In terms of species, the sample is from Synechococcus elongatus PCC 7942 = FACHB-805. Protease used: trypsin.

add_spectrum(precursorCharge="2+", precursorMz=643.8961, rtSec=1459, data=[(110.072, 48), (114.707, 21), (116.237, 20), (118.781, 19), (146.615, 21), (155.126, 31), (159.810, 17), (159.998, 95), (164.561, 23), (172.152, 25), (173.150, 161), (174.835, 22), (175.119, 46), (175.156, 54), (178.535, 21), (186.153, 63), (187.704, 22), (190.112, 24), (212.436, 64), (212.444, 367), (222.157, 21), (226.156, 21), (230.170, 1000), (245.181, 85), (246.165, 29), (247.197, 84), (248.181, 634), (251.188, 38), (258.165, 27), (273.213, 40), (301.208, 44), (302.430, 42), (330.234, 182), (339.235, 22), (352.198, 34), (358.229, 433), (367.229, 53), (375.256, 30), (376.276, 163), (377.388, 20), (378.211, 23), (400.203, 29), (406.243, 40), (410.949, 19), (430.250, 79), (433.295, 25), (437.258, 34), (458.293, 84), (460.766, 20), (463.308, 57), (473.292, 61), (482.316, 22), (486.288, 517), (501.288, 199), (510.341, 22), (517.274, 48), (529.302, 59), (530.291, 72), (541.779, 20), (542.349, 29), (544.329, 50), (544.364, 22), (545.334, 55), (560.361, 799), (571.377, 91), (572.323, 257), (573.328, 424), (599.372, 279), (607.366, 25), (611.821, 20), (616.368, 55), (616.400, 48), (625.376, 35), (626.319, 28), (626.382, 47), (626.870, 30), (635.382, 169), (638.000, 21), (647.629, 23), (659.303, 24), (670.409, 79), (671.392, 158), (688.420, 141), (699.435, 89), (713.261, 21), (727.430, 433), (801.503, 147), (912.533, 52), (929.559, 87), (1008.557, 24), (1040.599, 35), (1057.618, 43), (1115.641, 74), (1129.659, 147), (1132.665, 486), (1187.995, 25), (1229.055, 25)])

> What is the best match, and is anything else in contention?
(tmt)-QQIQPSK(tmt)
P(correct): 99%

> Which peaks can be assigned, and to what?
whole tag 230.170
a1 330.234
b1 358.229
y1 376.276
a2 458.293
y2 463.308
b2 486.288
y3-H2O 542.349
y3 560.361
a3 571.377
b3 599.372
precursor-NH3++ 635.382
y4-H2O 670.409
y4-NH3 671.392
y4 688.420
a4 699.435
b4 727.430
y5 801.503
y6-NH3 912.533
y6 929.559

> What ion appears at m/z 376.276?
Ion: y1. m/z: 376.276. Corresponds to the last residue (K), charge 1+.

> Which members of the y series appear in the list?
y1, y2, y3, y4, y5 and y6.

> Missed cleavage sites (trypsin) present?
No site was missed.

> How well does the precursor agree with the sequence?
Against the calculated m/z of 643.8953, the error is +1.3 ppm.